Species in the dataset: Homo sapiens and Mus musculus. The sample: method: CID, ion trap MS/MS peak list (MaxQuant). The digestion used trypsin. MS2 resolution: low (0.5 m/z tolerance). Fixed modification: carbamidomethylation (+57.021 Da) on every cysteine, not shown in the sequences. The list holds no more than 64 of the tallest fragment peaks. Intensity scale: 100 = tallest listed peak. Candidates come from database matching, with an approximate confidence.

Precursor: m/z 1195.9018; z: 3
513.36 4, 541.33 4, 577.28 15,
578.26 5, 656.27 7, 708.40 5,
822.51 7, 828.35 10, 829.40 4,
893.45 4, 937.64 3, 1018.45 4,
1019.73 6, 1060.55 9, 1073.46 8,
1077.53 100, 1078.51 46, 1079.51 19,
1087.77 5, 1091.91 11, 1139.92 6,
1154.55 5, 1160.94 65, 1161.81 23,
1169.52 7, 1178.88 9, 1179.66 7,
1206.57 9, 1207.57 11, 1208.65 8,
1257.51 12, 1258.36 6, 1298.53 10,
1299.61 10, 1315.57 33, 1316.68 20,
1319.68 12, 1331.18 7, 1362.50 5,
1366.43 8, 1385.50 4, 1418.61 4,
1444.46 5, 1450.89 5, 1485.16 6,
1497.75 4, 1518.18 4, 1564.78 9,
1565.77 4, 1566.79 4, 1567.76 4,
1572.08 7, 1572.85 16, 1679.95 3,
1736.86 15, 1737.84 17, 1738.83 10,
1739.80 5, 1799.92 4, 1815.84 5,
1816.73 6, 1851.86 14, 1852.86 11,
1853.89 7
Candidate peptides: unknown
Neutral mass: 3584.684 Da